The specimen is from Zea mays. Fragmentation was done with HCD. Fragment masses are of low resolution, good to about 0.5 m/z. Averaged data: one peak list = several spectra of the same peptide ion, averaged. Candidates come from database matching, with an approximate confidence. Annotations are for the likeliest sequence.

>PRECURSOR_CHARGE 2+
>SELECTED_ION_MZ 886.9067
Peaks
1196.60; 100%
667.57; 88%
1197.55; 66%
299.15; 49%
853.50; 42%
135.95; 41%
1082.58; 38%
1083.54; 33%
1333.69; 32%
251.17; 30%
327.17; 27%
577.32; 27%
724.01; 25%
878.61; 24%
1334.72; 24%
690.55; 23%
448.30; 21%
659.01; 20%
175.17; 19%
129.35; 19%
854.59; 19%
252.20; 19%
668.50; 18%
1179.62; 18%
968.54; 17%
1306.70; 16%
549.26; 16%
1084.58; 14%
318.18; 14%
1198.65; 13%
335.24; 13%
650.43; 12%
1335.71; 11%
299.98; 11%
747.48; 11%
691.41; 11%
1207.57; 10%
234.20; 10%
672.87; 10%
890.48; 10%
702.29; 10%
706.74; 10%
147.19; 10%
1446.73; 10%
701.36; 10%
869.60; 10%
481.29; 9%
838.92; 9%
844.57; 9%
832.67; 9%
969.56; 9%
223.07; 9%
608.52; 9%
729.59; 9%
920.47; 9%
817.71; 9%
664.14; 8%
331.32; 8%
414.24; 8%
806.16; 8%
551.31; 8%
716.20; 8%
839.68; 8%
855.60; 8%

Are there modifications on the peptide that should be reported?
Yes, the peptide bears carbamidomethylation on C12.

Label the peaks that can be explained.
mz,ion
175.17,y1
335.24,y2
448.30,y3
690.55,y5
853.50,y6
968.54,y7
1082.58,y8
1196.60,y9
1333.69,y10
667.57,y10++
1446.73,y11
724.01,y11++
327.17,b2
691.41,b5
920.47,b7
318.18,y2-NH3
299.15,a2
549.26,a4
577.32,y4 or b4
1179.62,b9-NH3 or y9-NH3
854.59,y6 iso1
969.56,y7 iso1
1197.55,y9 iso1
1334.72,y10 iso1

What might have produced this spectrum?
YYLHNNDYLEIC[Carbamidomethyl]R [secure, 99%]

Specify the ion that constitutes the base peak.
Peak m/z 1196.60 -> y9: the last 9 residues (NNDYLEICR), charge 1+.